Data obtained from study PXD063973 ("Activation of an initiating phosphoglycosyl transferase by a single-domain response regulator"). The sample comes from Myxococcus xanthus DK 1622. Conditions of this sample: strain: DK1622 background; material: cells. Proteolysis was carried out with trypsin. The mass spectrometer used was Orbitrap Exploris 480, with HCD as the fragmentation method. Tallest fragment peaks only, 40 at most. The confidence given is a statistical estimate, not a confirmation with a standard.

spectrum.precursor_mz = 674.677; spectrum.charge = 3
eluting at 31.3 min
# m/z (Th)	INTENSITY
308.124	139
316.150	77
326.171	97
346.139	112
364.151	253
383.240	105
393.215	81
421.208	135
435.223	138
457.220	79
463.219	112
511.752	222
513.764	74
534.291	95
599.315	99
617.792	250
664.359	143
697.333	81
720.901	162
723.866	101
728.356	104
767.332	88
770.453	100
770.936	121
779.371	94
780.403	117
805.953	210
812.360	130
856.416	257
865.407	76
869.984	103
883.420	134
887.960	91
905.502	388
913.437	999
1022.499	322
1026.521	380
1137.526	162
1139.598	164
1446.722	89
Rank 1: FTDVISGYLLGGAETDHVK
Confidence: very high
PTMs: none; Calculated mass: 2021.0106 Da; Explained intensity: 56%; Order not shown by the fragments: F1-D3, S6-Y8, G12-A13, T15-D16, H17-K19
Marked peaks: 913.437: y(9) | 1026.521: y(10) | 856.416: y(8) | 364.151: b(3) | 1139.598: y(11) | 308.124: int(SGY) | 435.223: a(4) | 421.208: int(ISGY) | 883.420: b(8) | 780.403: y(15)++ | 463.219: b(4) | 346.139: b(3)-H2O | 383.240: y(3) | 728.356: y(6) | 723.866: y(14)++ | 599.315: y(5) | 1446.722: y(14) | 457.220: y(9)++ | 316.150: int(TDV) | 865.407: b(8)-H2O | 513.764: y(10)++
Probably co-isolated: IPDPIDYVEMR (2+), giving 326.171: b(3) | 697.333: y(5) | 812.360: y(6) | 1022.499: y(8) | 1137.526: y(9)